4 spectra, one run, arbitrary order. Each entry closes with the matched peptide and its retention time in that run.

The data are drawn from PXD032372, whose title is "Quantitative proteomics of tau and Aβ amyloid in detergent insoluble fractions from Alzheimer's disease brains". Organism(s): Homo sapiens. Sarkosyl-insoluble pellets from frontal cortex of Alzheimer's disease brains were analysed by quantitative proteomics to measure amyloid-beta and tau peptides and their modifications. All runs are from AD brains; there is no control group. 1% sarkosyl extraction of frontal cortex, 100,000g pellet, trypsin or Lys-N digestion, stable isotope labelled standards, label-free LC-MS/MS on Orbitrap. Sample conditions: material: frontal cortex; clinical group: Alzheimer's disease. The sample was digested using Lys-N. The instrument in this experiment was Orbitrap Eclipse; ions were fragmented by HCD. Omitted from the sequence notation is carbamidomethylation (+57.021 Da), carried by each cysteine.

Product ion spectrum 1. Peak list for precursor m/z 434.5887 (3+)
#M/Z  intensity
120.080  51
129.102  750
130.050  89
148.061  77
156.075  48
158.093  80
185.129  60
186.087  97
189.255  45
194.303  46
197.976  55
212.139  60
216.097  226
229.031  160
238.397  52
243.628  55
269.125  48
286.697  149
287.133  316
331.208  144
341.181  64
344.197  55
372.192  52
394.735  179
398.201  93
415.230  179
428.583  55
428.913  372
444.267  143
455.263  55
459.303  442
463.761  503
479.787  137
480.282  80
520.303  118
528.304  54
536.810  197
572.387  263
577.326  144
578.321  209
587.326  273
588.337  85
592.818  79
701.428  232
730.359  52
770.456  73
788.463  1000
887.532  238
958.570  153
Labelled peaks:
158.093	NA-CO internal
186.087	NA internal
212.139	b2-H2O
216.097	TN internal
269.125	TNA-H2O internal
286.697	y5^2
287.133	TNA internal
331.208	y3
344.197	b3
394.735	y7^2
398.201	b4-NH3
415.230	b4
428.583	p-H2O^3
428.913	p-NH3^3
444.267	y8^2
459.303	y4
479.787	y9^2
528.304	y10-NH3^2
536.810	y10^2
572.387	y5
578.321	y11-H2O^2
587.326	y11^2
701.428	y6
770.456	y7-H2O
788.463	y7
887.532	y8
958.570	y9
Proposed peptides:
#1 KTNAVSEIKRVG | confident
Elution time: 23.3 minutes

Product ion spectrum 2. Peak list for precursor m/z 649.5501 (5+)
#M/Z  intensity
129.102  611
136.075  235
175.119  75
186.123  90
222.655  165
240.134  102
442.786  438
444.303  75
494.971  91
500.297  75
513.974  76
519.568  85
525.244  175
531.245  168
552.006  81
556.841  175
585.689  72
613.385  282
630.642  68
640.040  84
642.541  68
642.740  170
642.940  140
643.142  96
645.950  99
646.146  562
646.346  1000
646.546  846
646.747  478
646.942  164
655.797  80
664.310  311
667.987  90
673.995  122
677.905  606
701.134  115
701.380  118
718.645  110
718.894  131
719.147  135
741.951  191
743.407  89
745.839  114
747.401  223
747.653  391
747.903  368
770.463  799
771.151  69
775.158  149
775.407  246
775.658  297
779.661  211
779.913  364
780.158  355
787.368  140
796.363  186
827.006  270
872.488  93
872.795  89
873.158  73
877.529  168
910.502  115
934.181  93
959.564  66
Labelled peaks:
136.075	imm Y
175.119	y1
186.123	GK internal
222.655	y3^2
240.134	b2-H2O
442.786	y7^2
444.303	y3
494.971	y12^3
500.297	y8^2
513.974	y13^3
531.245	b14^3
556.841	y9^2
613.385	y10^2
630.642	b17^3
645.950	p-H2O^5
646.146	p-NH3^5
646.346	p-NH3^5 isotope
646.546	p-NH3^5 2nd isotope
646.747	p-NH3^5 3rd isotope
655.797	b12-NH3^2
664.310	b12^2
677.905	y11^2
741.951	y12^2
745.839	b13^2
770.463	y13^2
796.363	b14^2
827.006	y14^2
872.488	y22^3
877.529	y15^2
910.502	y23^3
934.181	y24^3
Proposed peptides:
#1 KEDAANNYARGHYTIGKEIIDLVLDRIR | confident
Elution time: 96.9 minutes

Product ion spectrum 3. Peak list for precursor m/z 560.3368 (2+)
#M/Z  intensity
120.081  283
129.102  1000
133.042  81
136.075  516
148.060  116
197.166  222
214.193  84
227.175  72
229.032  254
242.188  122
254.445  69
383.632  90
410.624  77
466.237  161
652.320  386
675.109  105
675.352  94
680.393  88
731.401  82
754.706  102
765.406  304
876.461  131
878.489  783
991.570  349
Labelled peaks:
120.081	imm F
214.193	a2
227.175	IL internal
242.188	b2
466.237	y4
652.320	y5
765.406	y6
878.489	y7
991.570	y8
Proposed peptides:
#1 KILIWSGRF | confident
Elution time: 71.5 minutes

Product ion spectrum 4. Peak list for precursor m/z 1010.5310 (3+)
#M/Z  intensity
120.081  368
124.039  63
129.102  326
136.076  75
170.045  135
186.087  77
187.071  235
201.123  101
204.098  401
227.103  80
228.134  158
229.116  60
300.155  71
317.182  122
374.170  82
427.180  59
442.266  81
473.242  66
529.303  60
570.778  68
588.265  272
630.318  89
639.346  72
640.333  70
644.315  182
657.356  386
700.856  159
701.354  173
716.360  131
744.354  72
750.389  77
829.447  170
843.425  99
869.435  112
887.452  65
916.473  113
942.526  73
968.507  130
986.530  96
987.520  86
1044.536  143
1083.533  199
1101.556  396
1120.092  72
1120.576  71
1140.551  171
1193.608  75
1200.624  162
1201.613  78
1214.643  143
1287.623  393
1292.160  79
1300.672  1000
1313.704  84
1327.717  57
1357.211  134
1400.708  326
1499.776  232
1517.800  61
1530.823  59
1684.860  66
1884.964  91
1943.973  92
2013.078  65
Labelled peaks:
120.081	imm F
186.087	y2-H2O
187.071	y2-NH3
201.123	SL internal
204.098	y2
227.103	PE internal
228.134	IN internal
300.155	y3-NH3
317.182	y3
374.170	PEF internal
427.180	PDVD internal
442.266	b4
473.242	PEFV internal
529.303	b5
570.778	b11^2
588.265	PEFVD internal
639.346	b6-H2O
640.333	b6-NH3
644.315	b12^2
657.356	b6
700.856	b13^2
701.354	PEFVDI internal
750.389	b14^2
869.435	b8
968.507	b9
1083.533	b10
1120.092	b22^2
1140.551	b11
1193.608	b23^2
1287.623	b12
1292.160	b25-NH3^2
1300.672	b25^2
1327.717	y12-H2O
1357.211	b26^2
1400.708	b13
1499.776	b14
1530.823	y15
1684.860	b17
1884.964	b19
2013.078	b20
Proposed peptides:
#1 KELASQPDVDGFLVGGASLKPEFVDIINA | confident
Elution time: 105.5 minutes